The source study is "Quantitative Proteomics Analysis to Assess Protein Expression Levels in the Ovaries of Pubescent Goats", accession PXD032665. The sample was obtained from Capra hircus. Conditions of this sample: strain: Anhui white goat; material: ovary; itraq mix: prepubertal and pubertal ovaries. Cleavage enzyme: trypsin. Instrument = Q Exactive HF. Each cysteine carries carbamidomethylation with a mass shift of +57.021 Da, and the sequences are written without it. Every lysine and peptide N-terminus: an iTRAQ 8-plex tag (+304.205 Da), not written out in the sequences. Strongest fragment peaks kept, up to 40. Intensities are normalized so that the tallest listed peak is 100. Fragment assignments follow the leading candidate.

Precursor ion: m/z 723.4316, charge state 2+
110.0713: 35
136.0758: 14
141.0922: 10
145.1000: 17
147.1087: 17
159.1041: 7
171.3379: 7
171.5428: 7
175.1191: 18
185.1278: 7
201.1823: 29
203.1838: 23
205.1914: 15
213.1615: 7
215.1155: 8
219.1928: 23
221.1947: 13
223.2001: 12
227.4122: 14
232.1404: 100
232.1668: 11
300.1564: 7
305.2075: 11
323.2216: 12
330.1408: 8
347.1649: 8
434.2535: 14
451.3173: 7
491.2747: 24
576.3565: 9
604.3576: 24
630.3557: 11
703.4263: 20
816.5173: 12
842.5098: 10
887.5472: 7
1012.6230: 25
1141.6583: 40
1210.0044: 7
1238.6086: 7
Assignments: y1 +R 175.1191 | y2 +G 232.1404 | y3 +D 347.1649 | y6 +ALV 630.3557 | y8 +VI 842.5098 | y10 +GI 1012.6230 | b1 +E 434.2535 | b2 +G 491.2747 | b3 +I 604.3576 | b4 +V 703.4263 | b5 +I 816.5173 | b6 +A 887.5472 | y2-NH3 215.1155 | y3-NH3 330.1408 | a3 576.3565 | internal IA 185.1278
Candidates:
1) EGIVIALVDGR	99%
Precursor error: -4.8 ppm
Bond coverage: 9 of 10
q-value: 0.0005
Protein: Fibroblast activation protein alpha (FAP, A0A8C2P1E3)
Species: Capra hircus
Neutral mass: 1444.849 Da
Residues the ladder does not order: L7-V8